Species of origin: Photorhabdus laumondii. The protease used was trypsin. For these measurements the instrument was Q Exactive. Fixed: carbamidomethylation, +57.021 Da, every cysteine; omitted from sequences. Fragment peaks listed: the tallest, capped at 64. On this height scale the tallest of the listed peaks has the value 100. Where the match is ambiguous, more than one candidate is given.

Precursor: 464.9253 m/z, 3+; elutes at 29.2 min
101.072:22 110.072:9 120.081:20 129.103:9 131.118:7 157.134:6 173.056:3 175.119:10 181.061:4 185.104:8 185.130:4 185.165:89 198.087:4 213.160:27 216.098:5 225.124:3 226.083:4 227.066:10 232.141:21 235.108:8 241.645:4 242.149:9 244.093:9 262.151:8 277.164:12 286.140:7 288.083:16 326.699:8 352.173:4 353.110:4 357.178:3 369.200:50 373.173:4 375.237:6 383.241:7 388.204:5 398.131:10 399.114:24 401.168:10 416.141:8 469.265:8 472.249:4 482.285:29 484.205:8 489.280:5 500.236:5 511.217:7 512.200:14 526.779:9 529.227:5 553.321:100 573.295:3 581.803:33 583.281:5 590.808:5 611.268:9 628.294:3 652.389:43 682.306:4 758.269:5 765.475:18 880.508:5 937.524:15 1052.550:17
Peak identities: 101.072 [imm(Q)], 110.072 [imm(H)], 157.134 [AI-CO internal], 173.056 [DG internal], 175.119 [y1], 185.104 [y3 2+], 185.130 [AI internal], 185.165 [a2], 213.160 [b2], 216.098 [QD-CO internal], 232.141 [y2], 241.645 [y4 2+], 242.149 [LQ internal], 244.093 [QD internal], 277.164 [y5 2+], 286.140 [GDL internal], 288.083 [DGD internal], 326.699 [y6 2+], 352.173 [y3-NH3], 357.178 [LQD internal], 369.200 [y3], 383.241 [y7 2+], 401.168 [DGDL internal], 416.141 [QDGD internal], 469.265 [y9 2+], 482.285 [y4], 526.779 [y10 2+], 553.321 [y5], 581.803 [y11-H2O 2+], 590.808 [y11 2+], 611.268 [b6-NH3], 628.294 [b6], 652.389 [y6], 765.475 [y7], 880.508 [y8], 937.524 [y9], 1052.550 [y10]
First choice: VLQDGDLVAIHGR [0.99]
Modified residues: none
Formula: C60H101N19O19
Calculated monoisotopic mass: 1391.7521 Da
Share of listed intensity explained: 77%
Protein's organism: Photorhabdus laumondii
Neutral mass: 1391.754 Da